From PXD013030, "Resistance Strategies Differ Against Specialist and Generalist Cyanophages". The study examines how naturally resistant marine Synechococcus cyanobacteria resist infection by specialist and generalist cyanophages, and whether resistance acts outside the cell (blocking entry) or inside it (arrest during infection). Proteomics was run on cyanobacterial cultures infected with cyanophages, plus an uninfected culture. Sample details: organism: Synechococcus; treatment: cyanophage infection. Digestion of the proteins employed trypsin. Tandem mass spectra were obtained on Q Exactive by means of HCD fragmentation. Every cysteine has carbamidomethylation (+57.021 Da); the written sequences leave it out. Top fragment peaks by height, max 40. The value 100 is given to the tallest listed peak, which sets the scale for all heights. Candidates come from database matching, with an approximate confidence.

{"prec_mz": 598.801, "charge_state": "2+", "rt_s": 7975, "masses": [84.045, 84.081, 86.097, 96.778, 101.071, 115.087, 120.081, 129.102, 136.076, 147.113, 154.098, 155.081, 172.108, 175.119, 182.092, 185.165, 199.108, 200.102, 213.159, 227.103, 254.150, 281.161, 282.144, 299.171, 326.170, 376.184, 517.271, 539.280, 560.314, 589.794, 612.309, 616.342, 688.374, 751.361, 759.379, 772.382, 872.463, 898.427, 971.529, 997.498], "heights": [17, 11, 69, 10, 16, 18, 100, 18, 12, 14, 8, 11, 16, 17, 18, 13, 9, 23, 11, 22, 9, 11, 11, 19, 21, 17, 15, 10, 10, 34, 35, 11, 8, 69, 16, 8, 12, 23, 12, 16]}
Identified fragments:
- y1, 147.113
- y5, 539.280
- y7, 751.361
- y7^2, 376.184
- y8, 898.427
- y9, 997.498
- b2, 200.102
- b3, 299.171
- y1-H2O, 129.102
- b2-H2O, 182.092
- b3-H2O, 281.161
- b3-NH3, 282.144
- a1, 101.071
- a2, 172.108
- precursor-H2O^2, 589.794
- immonium Q-NH3, 84.045
- immonium K-NH3, 84.081
- immonium F, 120.081
Shortlist:
* QAVFPDSSAFK	99%
Molecular formula: C55H81N13O17
Share of listed intensity explained: 55%
Backbone bonds with an ion: 5 of 10
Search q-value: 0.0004
Order taken from the database: Q1-A2, P5-D6, S7-F10